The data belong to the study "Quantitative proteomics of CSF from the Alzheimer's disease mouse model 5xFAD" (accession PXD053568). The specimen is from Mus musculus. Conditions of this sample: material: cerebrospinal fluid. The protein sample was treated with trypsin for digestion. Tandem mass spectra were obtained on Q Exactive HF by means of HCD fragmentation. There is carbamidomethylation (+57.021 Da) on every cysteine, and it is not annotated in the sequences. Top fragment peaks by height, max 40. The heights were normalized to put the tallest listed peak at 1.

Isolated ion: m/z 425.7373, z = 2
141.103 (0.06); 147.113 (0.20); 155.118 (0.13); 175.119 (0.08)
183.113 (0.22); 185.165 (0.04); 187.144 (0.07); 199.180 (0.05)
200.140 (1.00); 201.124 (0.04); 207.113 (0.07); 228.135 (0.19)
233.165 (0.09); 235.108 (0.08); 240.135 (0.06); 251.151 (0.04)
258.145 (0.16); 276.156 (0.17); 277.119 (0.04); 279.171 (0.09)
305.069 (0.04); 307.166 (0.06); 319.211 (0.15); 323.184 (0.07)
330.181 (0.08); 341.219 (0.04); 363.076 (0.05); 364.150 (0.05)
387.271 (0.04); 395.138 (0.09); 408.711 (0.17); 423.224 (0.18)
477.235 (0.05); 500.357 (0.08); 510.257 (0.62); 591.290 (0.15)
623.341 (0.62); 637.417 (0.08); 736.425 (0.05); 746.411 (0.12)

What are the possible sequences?
NLISFEK - very high

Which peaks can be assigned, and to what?
200.140 (a2); 510.257 (y4); 623.341 (y5); 183.113 (internal IS-H2O); 147.113 (y1); 228.135 (b2); 423.224 (y3); 276.156 (y2); 258.145 (y2-H2O); 235.108 (internal SF); 207.113 (internal SF-CO); 477.235 (internal ISFE); 736.425 (y6); 364.150 (internal SFE); 201.124 (internal IS); 277.119 (internal FE); 341.219 (b3)